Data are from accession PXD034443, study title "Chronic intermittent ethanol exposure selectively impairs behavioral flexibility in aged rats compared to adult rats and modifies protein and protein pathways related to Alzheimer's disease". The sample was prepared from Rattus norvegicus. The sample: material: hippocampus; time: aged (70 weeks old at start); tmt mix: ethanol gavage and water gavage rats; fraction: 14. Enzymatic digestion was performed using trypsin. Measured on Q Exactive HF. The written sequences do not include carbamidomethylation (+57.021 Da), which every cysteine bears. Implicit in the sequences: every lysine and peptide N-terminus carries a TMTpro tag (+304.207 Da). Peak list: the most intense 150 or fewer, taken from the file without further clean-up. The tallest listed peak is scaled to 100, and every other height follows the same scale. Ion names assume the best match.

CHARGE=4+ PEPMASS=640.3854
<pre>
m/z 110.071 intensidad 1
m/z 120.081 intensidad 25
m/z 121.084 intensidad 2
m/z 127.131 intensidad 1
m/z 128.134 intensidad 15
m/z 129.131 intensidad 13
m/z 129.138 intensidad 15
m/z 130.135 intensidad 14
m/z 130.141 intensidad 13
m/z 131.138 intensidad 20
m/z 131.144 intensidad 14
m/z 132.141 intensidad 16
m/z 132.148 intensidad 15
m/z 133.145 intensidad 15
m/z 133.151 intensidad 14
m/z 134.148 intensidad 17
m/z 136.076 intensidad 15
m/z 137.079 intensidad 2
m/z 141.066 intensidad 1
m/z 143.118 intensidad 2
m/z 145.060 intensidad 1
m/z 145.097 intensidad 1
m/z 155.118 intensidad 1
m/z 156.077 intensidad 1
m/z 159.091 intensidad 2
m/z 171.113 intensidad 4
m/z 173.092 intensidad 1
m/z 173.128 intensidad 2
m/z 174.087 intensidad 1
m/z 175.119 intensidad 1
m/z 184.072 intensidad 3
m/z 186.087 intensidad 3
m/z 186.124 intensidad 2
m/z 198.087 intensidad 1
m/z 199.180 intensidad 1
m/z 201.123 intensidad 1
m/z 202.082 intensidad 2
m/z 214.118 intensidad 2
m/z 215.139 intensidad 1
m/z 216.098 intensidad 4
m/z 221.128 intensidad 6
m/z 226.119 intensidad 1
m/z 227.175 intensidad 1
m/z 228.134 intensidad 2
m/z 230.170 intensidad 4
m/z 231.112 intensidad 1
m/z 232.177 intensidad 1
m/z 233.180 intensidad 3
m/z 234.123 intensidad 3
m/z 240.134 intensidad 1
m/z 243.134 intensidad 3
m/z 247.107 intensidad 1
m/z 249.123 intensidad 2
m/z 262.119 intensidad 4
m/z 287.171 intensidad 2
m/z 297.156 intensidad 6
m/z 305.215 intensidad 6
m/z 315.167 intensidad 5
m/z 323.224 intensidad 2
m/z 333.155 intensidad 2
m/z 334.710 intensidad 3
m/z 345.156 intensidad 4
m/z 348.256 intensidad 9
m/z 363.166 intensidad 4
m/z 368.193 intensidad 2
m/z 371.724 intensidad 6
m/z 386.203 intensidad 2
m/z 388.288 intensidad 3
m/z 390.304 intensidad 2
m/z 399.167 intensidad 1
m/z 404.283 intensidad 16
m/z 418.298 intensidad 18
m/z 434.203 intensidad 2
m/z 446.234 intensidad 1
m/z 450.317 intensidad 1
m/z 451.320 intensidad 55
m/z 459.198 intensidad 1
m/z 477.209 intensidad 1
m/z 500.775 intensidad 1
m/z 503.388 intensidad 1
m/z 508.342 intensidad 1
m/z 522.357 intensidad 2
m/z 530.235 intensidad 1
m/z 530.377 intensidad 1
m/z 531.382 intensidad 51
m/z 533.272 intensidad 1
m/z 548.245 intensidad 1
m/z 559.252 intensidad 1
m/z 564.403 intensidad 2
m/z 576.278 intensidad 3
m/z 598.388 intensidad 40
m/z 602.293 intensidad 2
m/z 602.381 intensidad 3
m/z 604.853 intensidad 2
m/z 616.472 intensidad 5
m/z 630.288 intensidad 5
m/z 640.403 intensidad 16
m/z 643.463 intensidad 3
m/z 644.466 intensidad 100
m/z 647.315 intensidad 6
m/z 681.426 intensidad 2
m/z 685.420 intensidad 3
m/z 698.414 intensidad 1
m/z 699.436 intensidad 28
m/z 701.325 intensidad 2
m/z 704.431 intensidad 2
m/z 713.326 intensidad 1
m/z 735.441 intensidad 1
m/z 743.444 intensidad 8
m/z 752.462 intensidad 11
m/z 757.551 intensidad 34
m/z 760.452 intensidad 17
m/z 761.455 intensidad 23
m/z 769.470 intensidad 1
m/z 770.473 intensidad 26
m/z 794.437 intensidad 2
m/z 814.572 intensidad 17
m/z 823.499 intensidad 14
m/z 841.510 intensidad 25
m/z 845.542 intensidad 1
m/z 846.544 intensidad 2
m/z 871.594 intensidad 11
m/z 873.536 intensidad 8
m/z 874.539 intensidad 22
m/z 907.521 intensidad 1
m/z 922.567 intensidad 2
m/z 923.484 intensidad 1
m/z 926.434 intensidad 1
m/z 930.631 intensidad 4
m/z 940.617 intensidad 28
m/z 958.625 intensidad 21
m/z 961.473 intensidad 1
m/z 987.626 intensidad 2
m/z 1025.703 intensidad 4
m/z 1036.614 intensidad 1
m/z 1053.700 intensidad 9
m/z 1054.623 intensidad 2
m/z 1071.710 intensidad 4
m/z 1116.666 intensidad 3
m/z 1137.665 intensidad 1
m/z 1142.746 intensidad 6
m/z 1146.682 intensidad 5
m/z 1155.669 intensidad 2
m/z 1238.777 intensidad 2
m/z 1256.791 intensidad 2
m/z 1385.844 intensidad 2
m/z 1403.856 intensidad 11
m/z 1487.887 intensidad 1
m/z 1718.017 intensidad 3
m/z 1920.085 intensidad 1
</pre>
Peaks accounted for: [(451.320, "y(1)"), (598.388, "y(2)"), (699.436, "y(3)"), (770.473, "y(4)"), (841.510, "y(5)"), (1054.623, "y(7)"), (1155.669, "y(8)"), (418.298, "b(1)"), (531.382, "b(2)"), (644.466, "b(3)"), (757.551, "b(4)"), (814.572, "b(5)"), (871.594, "b(6)"), (958.625, "b(7)"), (1071.710, "b(8)"), (1142.746, "b(9)"), (1256.791, "b(10)"), (1403.856, "b(11)"), (1718.017, "b(14)"), (681.426, "y(3)-18"), (752.462, "y(4)-18"), (823.499, "y(5)-18"), (922.567, "y(6)-18"), (1036.614, "y(7)-18"), (1137.665, "y(8)-18"), (940.617, "b(7)-18"), (1053.700, "b(8)-18"), (1238.777, "b(10)-18"), (1385.844, "b(11)-18"), (1487.887, "b(12)-17"), (390.304, "a(1)"), (503.388, "a(2)"), (616.472, "a(3)"), (930.631, "a(7)"), (143.118, "int. IG-28"), (145.060, "int. GS"), (145.097, "int. AT-28"), (171.113, "int. IG"), (173.092, "int. AT"), (173.128, "int. SI-28"), (184.072, "int. GGS-18"), (186.087, "int. AN"), (186.124, "int. NV-28"), (198.087, "int. TN-18"), (199.180, "int. LI-28"), (201.123, "int. SI"), (202.082, "int. GGS"), (214.118, "int. NV"), (216.098, "int. TN"), (221.128, "int. FT-28"), (227.175, "int. LI"), (228.134, "int. IGG"), (231.112, "int. FT-18"), (234.123, "int. NF-28"), (249.123, "int. FT"), (262.119, "int. NF"), (297.156, "int. TNV-18"), (315.167, "int. TNV"), (333.155, "int. ANF"), (345.156, "int. NFT-18"), (363.166, "int. NFT"), (386.203, "int. SIAN"), (434.203, "int. ANFT"), (477.209, "int. NFTN"), (120.081, "imm F"), (305.215, "cleaved tag"), (127.131, "reporter"), (128.134, "reporter"), (129.131, "reporter"), (129.138, "reporter"), (130.135, "reporter"), (130.141, "reporter"), (131.138, "reporter"), (131.144, "reporter"), (132.141, "reporter"), (132.148, "reporter"), (133.145, "reporter"), (133.151, "reporter"), (134.148, "reporter"), (121.084, "imm F M+1")]
Candidates, best first:
1) ILIIGGSIANFTNVAATFK, confident
Mods: only the fixed ones; Molecular formula: C107[13C]14H198N24[15N]4O31; Theoretical neutral mass: 2557.5129 Da; Error: -0.2 ppm; Bond coverage: 17 of 18; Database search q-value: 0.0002; From protein: ATP-citrate synthase (Acly, P16638); Location: 337-355; Neutral mass: 2557.512 Da